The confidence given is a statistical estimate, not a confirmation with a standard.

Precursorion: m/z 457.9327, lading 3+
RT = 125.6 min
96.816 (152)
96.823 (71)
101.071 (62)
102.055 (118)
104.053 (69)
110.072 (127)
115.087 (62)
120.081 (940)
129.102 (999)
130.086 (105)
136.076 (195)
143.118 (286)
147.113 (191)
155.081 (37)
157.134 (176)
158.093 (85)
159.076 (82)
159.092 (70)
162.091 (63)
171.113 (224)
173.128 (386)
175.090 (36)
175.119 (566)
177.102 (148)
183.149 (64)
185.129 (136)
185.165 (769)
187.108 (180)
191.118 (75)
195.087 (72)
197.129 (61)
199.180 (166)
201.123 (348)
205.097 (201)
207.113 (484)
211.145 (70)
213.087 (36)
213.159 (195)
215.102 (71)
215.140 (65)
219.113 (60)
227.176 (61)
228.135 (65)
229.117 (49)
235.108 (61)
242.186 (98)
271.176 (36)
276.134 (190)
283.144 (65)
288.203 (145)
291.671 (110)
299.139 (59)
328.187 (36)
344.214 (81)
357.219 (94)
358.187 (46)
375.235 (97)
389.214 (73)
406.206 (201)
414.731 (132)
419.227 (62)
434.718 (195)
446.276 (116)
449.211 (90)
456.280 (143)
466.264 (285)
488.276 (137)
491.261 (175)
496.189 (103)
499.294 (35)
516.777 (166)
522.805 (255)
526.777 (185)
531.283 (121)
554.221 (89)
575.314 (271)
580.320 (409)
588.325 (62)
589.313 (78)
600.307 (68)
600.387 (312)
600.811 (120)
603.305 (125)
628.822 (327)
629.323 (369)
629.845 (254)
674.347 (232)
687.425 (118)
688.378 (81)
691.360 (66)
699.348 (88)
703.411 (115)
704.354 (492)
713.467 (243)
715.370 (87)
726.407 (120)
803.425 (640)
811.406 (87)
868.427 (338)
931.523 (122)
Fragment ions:
mz,ion
175.119,y1
288.203,y2
375.235,y3
446.276,y4
575.314,y5
704.354,y6
803.425,y7
931.523,y8
466.264,y8 2+
522.805,y9 2+
580.320,y10 2+
213.159,b2
328.187,b3
158.093,y1-NH3
271.176,y2-NH3
185.165,a2
456.280,internal-VDLK
102.055,imm E
Possible sequences:
  LVDLKVEEASLR (confidence 99%)
Calculated mass: 1370.7769 Da
Matched intensity: 27%
Bond coverage: 10 of 11
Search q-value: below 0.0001
Order not fixed by the main ion series: L1-V2

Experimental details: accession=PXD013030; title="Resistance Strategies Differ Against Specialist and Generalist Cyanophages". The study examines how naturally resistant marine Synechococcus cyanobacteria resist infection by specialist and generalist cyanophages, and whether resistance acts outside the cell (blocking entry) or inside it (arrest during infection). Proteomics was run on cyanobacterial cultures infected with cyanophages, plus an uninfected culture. Cleaved with trypsin. The instrument in this experiment was Q Exactive; ions were fragmented by HCD.